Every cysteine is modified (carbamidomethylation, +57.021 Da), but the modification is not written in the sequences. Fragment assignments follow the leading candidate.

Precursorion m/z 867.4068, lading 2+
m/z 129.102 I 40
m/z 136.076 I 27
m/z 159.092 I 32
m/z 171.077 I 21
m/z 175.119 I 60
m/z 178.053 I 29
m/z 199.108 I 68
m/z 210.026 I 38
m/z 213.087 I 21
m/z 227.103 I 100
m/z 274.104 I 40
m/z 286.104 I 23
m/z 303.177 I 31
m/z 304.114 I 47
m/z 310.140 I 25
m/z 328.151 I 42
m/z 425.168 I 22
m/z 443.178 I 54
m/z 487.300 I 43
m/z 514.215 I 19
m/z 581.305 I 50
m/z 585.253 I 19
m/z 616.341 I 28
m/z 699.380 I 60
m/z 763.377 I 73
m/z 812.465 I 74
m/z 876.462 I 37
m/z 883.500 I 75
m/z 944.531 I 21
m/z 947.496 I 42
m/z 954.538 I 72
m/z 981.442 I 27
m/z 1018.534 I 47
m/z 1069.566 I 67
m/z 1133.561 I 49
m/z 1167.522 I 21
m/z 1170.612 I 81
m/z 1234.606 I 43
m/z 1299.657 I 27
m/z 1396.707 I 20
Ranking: no reliable match
Measured neutral mass: 1732.799 Da

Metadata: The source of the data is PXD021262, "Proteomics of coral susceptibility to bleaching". The sample: organism: Montipora capitata; material: coral tissue and skeletal matrix. Protease for the digest: trypsin. Fragment spectra were generated by HCD and measured on Q Exactive.